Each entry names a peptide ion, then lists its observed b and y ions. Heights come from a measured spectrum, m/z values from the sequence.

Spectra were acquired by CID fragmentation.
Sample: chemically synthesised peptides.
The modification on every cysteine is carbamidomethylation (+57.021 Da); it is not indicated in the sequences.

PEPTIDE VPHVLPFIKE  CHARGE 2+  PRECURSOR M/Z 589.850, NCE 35
276.155/30 <y2>
334.187/20 <b3>
433.256/20 <b4>
452.276/20 <b8^2>
491.790/999 <y8^2>
516.324/60 <b9^2>
540.316/80 <y9^2>
546.340/60 <b5>
633.361/50 <y5>
746.445/80 <y6>
790.461/10 <b7>
845.513/40 <y7>
903.545/100 <b8>
982.572/30 <y8>
1031.640/20 <b9>

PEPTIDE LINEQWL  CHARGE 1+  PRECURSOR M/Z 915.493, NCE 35
446.240/30 <y3>
470.261/70 <b4>
598.320/340 <b5>
689.325/90 <y5>
784.399/999 <b6>
802.409/10 <y6>

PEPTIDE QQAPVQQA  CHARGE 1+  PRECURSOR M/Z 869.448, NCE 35
257.124/20 <b2>
328.162/50 <b3>
346.172/50 <y3>
445.241/10 <y4>
524.283/110 <b5>
542.293/999 <y5>
613.330/500 <y6>
652.341/140 <b6>
780.400/140 <b7>

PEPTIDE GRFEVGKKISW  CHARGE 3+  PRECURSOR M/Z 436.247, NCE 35
205.097/230 <y1>
214.130/50 <b2>
245.624/30 <b4^2>
292.129/150 <y2>
295.158/30 <b5^2>
323.669/20 <b6^2>
331.205/40 <y5^2>
359.716/240 <y6^2>
361.198/70 <b3>
405.213/30 <y3>
409.250/979 <y7^2>
451.764/180 <b8^2>
473.771/10 <y8^2>
490.241/999 <b4>
508.306/509 <b9^2>
533.308/130 <y4>
547.306/60 <y9^2>
551.822/689 <b10^2>
589.309/230 <b5>
646.331/100 <b6>
661.403/60 <y5>
718.425/200 <y6>
774.426/90 <b7>

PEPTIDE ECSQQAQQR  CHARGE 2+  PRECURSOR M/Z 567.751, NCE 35
175.119/123 <y1>
290.081/88 <b2>
303.178/561 <y2>
379.699/53 <y6^2>
423.215/193 <y7^2>
431.236/841 <y3>
502.273/999 <y4>
503.230/210 <y8^2>
505.171/53 <b4>
630.332/631 <y5>
633.230/35 <b5>
704.267/105 <b6>
758.390/123 <y6>
832.325/35 <b7>
845.422/315 <y7>
960.384/53 <b8>

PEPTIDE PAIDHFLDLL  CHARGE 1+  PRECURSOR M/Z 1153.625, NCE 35
534.267/70 <b5>
681.336/190 <b6>
757.424/150 <y6>
794.420/200 <b7>
872.451/60 <y7>
909.446/639 <b8>
985.535/30 <y8>
1022.531/999 <b9>

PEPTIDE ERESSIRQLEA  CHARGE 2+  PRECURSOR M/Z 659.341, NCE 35
286.151/40 <b2>
415.194/40 <b3>
429.725/80 <b7^2>
460.240/10 <y4>
493.754/50 <b8^2>
502.226/30 <b4>
550.296/80 <b9^2>
589.258/40 <b5>
594.820/999 <y10^2>
614.818/529 <b10^2>
616.341/70 <y5>
702.342/40 <b6>
729.425/30 <y6>
816.457/60 <y7>
858.443/30 <b7>
903.489/90 <y8>
1032.532/110 <y9>